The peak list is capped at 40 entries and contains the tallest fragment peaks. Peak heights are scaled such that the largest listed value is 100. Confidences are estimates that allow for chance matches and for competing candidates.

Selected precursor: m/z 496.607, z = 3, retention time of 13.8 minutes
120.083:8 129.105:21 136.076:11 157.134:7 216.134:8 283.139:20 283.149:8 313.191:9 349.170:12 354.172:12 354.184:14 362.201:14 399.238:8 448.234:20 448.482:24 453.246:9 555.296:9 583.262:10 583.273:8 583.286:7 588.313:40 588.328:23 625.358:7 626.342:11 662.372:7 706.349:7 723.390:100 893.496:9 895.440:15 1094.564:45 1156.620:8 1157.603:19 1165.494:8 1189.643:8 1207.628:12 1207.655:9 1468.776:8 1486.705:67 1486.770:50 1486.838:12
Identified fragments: 723.390 (y7); 588.313 (y12(2+)); 283.139 (internal-QPG); 1157.603 (y12-18); 362.201 (y7(2+)); 354.172 (internal-PGQA); 626.342 (y6); 313.191 (b3); 555.296 (y5); 893.496 (y9); 453.246 (internal-PGQAV); 157.134 (a2); 706.349 (y7-17)
Possible peptides:
  ALQPGQAVPAGSHVR [very likely]
Theoretical neutral mass: 1486.8005 Da | Intensity explained: 38% | Cleavages seen: 5 of 14 | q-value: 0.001 | Observed mass: 1486.799 Da

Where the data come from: Sample: Homo sapiens. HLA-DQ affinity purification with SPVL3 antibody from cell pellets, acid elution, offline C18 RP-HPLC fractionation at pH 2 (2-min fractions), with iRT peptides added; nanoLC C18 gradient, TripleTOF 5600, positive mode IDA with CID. The sample: run type: fraction series; strain: IHW09043; material: HLA-homozygous B lymphoblastoid cells; medium: RPMI with 15% fetal bovine serum and sodium pyruvate; extract: HLA-DQ-bound peptides (SPVL3 antibody affinity eluate); fraction: RP-HPLC fraction 17. No digest: the peptides were measured without adding a protease. Which instrument? TripleTOF 5600.